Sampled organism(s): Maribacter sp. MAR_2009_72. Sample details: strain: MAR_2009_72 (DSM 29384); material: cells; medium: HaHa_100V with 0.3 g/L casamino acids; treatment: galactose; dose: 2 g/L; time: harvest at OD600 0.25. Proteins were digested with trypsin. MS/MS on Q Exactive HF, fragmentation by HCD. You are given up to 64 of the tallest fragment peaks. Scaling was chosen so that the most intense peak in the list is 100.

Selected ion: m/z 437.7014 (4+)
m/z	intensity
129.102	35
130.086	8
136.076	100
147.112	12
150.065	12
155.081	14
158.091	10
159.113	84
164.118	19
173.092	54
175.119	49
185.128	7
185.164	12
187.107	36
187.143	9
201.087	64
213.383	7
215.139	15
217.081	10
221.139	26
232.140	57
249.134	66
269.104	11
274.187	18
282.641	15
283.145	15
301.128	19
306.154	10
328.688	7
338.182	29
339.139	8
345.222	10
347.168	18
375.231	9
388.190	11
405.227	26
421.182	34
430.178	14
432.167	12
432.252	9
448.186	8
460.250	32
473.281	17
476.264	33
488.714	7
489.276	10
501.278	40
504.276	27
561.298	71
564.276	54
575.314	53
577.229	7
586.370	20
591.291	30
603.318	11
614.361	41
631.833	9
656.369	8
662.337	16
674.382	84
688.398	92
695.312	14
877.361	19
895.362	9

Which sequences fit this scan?
YHPHGDTSVYDAMVR
Assignment confidence: 0.99

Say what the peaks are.
- Y immonium, 136.076
- y(1)-NH3, 158.091
- y(1), 175.119
- y(2), 274.187
- b(2), 301.128
- y(3), 405.227
- b(8)^2, 448.186
- y(4), 476.264
- b(9)-H2O^2, 488.714
- y(5), 591.291
- b(8)-H2O, 877.361
- b(8), 895.362
Another precursor seems to contribute: RSSGIIMPEYR, 3+, precursor 436.90. Ions: y(2) 338.182, b(4) 388.190, b(5) 501.278, y(4) 564.276, b(6) 614.361, y(5) 695.312